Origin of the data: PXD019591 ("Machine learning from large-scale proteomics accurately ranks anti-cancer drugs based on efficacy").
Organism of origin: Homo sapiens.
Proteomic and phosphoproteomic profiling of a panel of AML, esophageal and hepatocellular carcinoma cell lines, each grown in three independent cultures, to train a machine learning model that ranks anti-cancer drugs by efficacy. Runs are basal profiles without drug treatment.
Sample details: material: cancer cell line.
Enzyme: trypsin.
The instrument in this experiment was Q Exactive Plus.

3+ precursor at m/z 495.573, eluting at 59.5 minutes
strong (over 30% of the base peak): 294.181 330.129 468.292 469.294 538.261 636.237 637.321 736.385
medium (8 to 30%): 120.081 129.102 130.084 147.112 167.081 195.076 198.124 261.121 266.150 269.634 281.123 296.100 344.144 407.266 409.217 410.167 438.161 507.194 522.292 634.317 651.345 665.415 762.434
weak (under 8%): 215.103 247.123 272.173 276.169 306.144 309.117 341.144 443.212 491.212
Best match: KS[+79.9663]PNELVDDLFK
Probability correct: 99%
Mods: phosphorylation on S2
Chemical formula: C63H102N15O24P
Calculated monoisotopic mass: 1483.6960 Da
Cleavages seen: 9 of 11
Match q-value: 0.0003
From protein: NSFL1 cofactor p47 (NSFL1C, Q9UNZ2)
Position in protein: 113-124
Observed mass: 1483.697 Da
Peak labels: 147.112 y1; 294.181 y2; 407.266 y3; 522.292 y4; 637.321 y5; 736.385 y6; 296.100 b2; 507.194 b4; 636.237 b5; 129.102 y1-H2O; 130.084 y1-NH3; 276.169 y2-H2O; 198.124 b2-H3PO4; 409.217 b4-H3PO4; 538.261 b5-H3PO4; 269.634 b5-H3PO4(2+); 651.345 b6-H3PO4; 215.103 internal-VD; 330.129 internal-VDD; 341.144 internal-PNE; 344.144 internal-DDL; 443.212 internal-LVDD; 491.212 internal-DDLF; 120.081 imm F